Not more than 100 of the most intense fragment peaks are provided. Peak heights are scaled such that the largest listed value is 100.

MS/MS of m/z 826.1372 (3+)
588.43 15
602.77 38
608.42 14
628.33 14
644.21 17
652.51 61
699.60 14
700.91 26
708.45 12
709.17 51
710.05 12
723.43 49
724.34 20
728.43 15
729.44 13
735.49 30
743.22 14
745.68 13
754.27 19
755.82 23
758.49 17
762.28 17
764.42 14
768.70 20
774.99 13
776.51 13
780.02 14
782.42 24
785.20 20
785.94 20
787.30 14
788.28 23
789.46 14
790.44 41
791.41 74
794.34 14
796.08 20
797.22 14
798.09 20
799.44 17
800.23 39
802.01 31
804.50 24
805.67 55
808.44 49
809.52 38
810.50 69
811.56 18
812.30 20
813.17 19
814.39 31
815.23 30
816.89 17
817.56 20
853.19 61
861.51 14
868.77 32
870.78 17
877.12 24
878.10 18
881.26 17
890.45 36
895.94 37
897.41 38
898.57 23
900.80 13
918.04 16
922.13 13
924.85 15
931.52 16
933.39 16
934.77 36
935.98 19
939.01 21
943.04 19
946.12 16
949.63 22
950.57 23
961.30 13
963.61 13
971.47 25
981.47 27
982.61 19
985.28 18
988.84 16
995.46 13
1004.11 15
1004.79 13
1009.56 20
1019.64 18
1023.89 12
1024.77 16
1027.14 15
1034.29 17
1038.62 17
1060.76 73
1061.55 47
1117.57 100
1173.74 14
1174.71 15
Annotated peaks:
- y(7), 723.43
- y(8) +S, 810.50
- y(9) +S, 897.41
- y(11) +IY, 1173.74
- y(16) 2+, 877.12
- y(17) 2+ +F, 950.57
- b(10) 2+, 602.77
- b(11) 2+ +V, 652.51
- b(12) 2+ +I, 709.17
- b(13) 2+ +Y, 790.44
- b(18) 2+, 1004.11
- b(20) 2+ +IL, 1117.57
- b(19) 2+ or y(10), 1060.76
- y(8) isotope, 811.56
- y(9) isotope, 898.57
Candidate sequences:
1) TAYLQFRQPVVIYSSPGVILPK [99%]
Monoisotopic mass: 2475.3890 Da | Share of listed intensity explained: 26% | Bonds covered: 10 of 21 | Measured neutral mass: 2475.390 Da

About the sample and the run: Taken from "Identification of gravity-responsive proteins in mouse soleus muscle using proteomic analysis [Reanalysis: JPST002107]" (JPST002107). This one is from Mus musculus. Sample details: strain: C57BL/6J; material: soleus muscle; treatment: hypergravity. The protease here was trypsin. The instrument was LTQ Orbitrap Elite. Fragments were measured at unit resolution, so match them within 0.5 m/z.